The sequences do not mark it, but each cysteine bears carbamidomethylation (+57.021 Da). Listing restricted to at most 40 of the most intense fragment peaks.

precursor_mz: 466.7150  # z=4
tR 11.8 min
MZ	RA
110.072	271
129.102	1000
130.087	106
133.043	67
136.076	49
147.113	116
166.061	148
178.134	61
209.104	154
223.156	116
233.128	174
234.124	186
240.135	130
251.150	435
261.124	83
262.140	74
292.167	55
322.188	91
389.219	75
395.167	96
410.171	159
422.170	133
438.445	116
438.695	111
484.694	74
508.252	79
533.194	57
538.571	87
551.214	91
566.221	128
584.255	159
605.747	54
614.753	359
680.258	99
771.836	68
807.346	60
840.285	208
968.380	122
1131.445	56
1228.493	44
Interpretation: LHAGEKPYKCEECDK (0.99)
PTMs: only the fixed ones | Calculated mass: 1862.8291 Da | Error: +1.0 ppm | Measured neutral mass: 1862.831 Da | Order taken from the database: G4-E5
Ion assignments: 110.072 -> imm(H); 129.102 -> y1-H2O; 130.087 -> y1-NH3; 133.043 -> imm(C(cam)); 136.076 -> imm(Y); 147.113 -> y1; 209.104 -> HA internal; 223.156 -> a2; 233.128 -> PY-CO internal; 251.150 -> b2; 261.124 -> PY internal; 262.140 -> y2; 292.167 -> YK internal; 322.188 -> b3; 389.219 -> KPY internal; 395.167 -> HAGE internal; 410.171 -> y9+++; 422.170 -> y3; 438.445 -> y14++++; 438.695 -> y14++++ iso1; 484.694 -> y7++; 508.252 -> b5; 538.571 -> y13+++; 551.214 -> y4; 566.221 -> y8++; 584.255 -> y14+++; 605.747 -> y9-H2O++; 614.753 -> y9++; 680.258 -> y5; 771.836 -> y12++; 807.346 -> y13++; 840.285 -> y6; 968.380 -> y7; 1131.445 -> y8; 1228.493 -> y9

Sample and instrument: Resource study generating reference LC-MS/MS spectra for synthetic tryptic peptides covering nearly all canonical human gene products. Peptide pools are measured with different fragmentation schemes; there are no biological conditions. Conditions of this sample: run type: standard. How were the ions fragmented? By HCD. These are synthetic peptides, not a digest.